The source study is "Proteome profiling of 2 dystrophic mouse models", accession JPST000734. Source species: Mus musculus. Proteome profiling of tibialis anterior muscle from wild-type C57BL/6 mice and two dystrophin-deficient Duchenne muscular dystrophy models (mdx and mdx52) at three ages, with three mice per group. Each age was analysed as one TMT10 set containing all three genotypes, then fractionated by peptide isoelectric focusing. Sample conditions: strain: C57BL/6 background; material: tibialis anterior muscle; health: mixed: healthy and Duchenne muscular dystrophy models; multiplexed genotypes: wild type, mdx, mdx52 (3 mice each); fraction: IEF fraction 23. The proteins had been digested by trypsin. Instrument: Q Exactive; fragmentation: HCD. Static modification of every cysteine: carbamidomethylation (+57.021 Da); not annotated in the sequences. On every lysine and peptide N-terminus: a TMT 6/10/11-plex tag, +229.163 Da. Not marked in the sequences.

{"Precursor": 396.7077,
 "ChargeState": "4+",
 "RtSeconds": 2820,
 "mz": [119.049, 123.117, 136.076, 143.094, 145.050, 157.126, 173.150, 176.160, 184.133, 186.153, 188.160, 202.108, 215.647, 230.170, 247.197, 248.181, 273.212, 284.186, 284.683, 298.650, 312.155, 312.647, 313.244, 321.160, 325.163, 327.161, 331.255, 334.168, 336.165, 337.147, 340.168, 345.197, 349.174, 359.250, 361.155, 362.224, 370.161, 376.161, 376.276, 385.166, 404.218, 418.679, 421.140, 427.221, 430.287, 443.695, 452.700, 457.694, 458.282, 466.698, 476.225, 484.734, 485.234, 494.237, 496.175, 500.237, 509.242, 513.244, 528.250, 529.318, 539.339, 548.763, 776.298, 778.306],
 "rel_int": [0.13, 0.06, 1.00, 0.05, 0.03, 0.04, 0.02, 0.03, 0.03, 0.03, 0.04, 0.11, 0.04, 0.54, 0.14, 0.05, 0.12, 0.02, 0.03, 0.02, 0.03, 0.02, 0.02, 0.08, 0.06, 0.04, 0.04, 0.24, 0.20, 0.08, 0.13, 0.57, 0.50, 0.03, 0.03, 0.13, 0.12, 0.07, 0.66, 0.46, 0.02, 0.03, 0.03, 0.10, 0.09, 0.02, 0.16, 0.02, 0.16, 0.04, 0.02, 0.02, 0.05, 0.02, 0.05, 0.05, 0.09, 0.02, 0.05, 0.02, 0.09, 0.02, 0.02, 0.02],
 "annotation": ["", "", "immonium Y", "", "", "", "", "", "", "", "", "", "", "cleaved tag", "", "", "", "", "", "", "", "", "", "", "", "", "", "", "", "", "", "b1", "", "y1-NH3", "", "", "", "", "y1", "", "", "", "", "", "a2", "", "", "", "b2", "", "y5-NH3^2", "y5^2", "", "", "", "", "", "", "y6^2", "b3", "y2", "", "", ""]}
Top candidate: DIASDYLYK + a calcium ion in place of two protons (+37.947 Da) (site open) (90%)
Organism: Mus musculus
Measured neutral mass: 1582.802 Da